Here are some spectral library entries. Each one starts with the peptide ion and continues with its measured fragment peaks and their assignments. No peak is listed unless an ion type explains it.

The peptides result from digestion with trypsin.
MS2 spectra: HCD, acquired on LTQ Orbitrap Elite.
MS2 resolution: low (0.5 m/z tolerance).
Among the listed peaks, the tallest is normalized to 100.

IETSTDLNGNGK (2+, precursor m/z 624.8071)
147.12 2 y1
204.18 5 y2
215.17 76 a2
243.12 77 b2
318.16 4 y3
326.22 4 b3-H2O
344.20 11 b3
375.25 12 y4
413.19 3 b4-H2O
472.34 5 y5-NH3
489.25 15 y5
490.30 4 y5 M+1
503.98 6 y10^2
532.34 4 b5
585.32 3 y6-NH3
602.34 17 y6
603.33 4 y6 M+1
616.04 29 precursor-H2O^2
629.33 2 b6-H2O
700.42 3 y7-NH3
717.42 20 y7
718.38 6 y7 M+1
800.41 3 y8-H2O
818.46 27 y8
819.42 9 y8 M+1
887.51 3 y9-H2O
905.52 31 y9
906.50 10 y9 M+1
988.56 6 y10-H2O
989.57 9 y10-NH3
990.54 3 y10-NH3 M+1
1006.55 100 y10
1007.55 45 y10 M+1
1117.58 7 y11-H2O
1135.65 16 y11
1136.61 7 y11 M+1
Confidence: 99%

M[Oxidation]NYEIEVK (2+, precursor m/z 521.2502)
120.08 14 a1
129.18 38 y1-H2O
136.03 22 Imm-Y
147.09 67 y1
245.13 23 b2-NH3 or y4^2
246.19 100 y2
262.08 36 b2
357.22 36 y3-H2O
375.21 28 y3
408.18 19 b3-NH3
425.22 24 b3
488.33 79 y4
599.34 17 y5-H2O
617.37 79 y5
618.32 16 y5 M+1
650.33 13 b5-NH3
779.39 14 b6-NH3
780.41 88 y6
781.41 26 y6 M+1
894.42 27 y7
895.53 33 b7
Confidence: 99%

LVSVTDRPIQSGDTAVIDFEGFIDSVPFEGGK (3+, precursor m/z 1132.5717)
634.34 100 y6
635.31 30 y6 M+1
733.42 11 y7
771.39 13 b7 or b15^2
820.30 15 y8 or b16^2
934.77 13 b18^2
935.41 11 y9
981.56 12 b9
1008.35 11 b19^2
1048.71 13 y10
1101.46 11 b21^2
1196.64 11 b11
1252.69 19 y12
1253.79 22 b12
1381.84 14 y13 or b26^2
1540.78 11 b15
1639.92 17 b16
1641.04 15 b16 M+1
1641.97 17 y31^2
1643.81 12 y15
Confidence: 99%

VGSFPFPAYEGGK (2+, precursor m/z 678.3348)
120.08 33 Imm-F
157.06 17 b2
186.09 7 y2-H2O
216.24 2 a3
226.09 24 b3-H2O
244.15 33 b3
261.19 9 y3
361.28 10 y7^2
363.23 18 a4
372.31 3 y4-H2O
373.19 9 b4-H2O or y4-NH3
390.26 9 y4
391.22 4 b4
483.43 16 y9^2
553.30 11 y5
554.22 3 y5 M+1
557.03 10 y10^2
624.32 5 y6
703.38 4 y7-H2O
721.42 93 y7
722.39 26 y7 M+1
868.47 18 y8
869.44 8 y8 M+1
947.51 3 y9-H2O
965.54 100 y9
1112.64 4 y10
1113.61 3 y10 M+1
1256.67 5 y12
1257.63 4 y12 M+1
Confidence: 99%